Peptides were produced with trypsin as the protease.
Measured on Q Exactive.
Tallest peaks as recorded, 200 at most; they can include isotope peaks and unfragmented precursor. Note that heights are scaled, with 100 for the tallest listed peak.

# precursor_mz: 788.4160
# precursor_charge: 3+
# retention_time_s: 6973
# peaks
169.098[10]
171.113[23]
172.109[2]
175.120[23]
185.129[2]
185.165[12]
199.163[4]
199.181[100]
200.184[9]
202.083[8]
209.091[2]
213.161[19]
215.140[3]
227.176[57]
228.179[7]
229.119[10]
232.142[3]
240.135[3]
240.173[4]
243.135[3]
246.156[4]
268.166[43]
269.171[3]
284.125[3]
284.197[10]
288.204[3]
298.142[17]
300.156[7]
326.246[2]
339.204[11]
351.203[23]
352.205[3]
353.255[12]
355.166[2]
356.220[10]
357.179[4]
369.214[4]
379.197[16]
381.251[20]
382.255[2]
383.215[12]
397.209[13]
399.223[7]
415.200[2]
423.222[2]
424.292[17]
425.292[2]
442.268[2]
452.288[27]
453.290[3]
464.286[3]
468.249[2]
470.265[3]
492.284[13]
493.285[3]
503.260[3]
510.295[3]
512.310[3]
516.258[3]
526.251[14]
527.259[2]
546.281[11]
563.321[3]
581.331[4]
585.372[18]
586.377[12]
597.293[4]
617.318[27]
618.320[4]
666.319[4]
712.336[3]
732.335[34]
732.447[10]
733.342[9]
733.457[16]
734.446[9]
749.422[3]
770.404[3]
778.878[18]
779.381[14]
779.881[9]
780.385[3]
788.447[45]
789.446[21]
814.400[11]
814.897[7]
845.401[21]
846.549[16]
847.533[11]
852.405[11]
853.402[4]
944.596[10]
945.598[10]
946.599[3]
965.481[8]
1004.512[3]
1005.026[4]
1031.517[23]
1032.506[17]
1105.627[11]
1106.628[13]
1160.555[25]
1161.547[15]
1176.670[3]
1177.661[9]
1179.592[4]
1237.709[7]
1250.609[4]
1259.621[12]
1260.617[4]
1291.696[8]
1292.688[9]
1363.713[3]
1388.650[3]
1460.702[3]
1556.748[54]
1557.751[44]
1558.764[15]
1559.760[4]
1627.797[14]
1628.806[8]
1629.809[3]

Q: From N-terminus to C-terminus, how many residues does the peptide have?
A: 21 amino acid residues.

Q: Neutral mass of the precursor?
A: Evaluating 3 × (m/z − 1.00728) gives 2362.226 Da.

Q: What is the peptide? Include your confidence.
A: LIEPGLLAPAEVEWLDAYHAR (secure)

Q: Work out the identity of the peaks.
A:
a2: 199.181
b2: 227.176
y13: 1556.748
y13 13C: 1557.751
internal PGL: 268.166
y6: 732.335
y5: 617.318
internal PGLLA: 452.288
y9: 1160.555
y1: 175.120
y8: 1031.517
internal PGLL: 381.251
y13^2: 778.878
internal PAE: 298.142
y13 13C2: 1558.764
y14: 1627.797
y13^2 13C: 779.381
internal PAEVE: 526.251
internal IEPG: 397.209
b5-H2O: 492.284
y10: 1259.621
y3: 383.215
y4: 546.281
y14^2: 814.400
internal AP: 169.098
b3: 356.220
internal EV: 229.119
a2 13C: 200.184
y13^2 13C2: 779.881
y6 13C: 733.342
y14 13C: 1628.806
y14^2 13C: 814.897
b2 13C: 228.179
internal AEV: 300.156
y10 13C: 1260.617
y2: 246.156
y13 13C3: 1559.760
y5 13C: 618.320
b5: 510.295
b5-H2O 13C: 493.285
y18^2: 1004.512
y11: 1388.650
internal IE: 243.135
internal PAEVEW: 712.336
internal PGL 13C: 269.171
internal PGLLA 13C: 453.290
internal IE-CO: 215.140
y14 13C2: 1629.809
y13^2 13C3: 780.385
y8^2: 516.258
internal EPG: 284.125
internal APA: 240.135
internal PGLL 13C: 382.255
y7^2: 423.222
internal PAEVE 13C: 527.259
internal VEW: 415.200
internal LA: 185.129
Another precursor seems to contribute: AVLDAC(cam)VLFPTVLR, 2+, precursor 787.44. Ions: b2 171.113, b3 284.197, y2 288.204, b4 399.223, b5 470.265, y5 585.372, y6 732.447, y8 944.596